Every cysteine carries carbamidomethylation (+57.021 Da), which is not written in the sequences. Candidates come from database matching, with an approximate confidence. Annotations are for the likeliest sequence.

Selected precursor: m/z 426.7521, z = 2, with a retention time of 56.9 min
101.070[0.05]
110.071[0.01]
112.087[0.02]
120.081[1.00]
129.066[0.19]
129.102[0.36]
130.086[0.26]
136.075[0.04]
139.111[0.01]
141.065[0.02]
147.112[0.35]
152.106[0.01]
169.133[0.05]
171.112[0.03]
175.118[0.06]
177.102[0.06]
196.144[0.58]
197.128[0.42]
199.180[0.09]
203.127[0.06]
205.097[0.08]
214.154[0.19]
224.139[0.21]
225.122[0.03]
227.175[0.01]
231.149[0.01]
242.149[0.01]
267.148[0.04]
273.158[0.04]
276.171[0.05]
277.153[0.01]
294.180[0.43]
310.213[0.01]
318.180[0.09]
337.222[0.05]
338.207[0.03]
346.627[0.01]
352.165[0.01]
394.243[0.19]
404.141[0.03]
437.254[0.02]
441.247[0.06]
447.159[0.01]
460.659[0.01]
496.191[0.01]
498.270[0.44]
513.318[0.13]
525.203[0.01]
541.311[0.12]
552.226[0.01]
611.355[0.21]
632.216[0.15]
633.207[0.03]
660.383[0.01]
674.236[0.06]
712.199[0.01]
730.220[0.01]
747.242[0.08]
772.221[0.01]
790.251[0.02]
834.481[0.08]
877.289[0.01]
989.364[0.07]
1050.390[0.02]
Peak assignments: 147.112 = y1, 294.180 = y2, 441.247 = y3, 498.270 = y4, 611.355 = y5, 242.149 = b2, 129.102 = y1-H2O, 130.086 = y1-NH3, 276.171 = y2-H2O, 277.153 = y2-NH3, 224.139 = b2-H2O, 225.122 = b2-NH3, 337.222 = b3-H2O, 338.207 = b3-NH3, 394.243 = b4-H2O, 541.311 = b5-H2O, 101.070 = a1, 214.154 = a2, 171.112 = int. IG, 177.102 = int. GF-CO, 199.180 = int. II-CO, 205.097 = int. GF, 227.175 = int. II, 318.180 = int. IGF, 352.165 = int. GFF, 120.081 = imm(F)
Rank 1: QIIGFFK
Estimated confidence: 0.99
Precursor mass error: -1.0 ppm | Bond coverage: 5 of 6 | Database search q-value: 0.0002 | Protein match: Membrane protein insertase YidC (yidC, A0AA87TFL3) | Protein positions: 154-160 | Order taken from the database: Q1-I2

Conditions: Experimental condition: material: cell pellet. The proteins were cleaved with trypsin. Instrument = Q Exactive.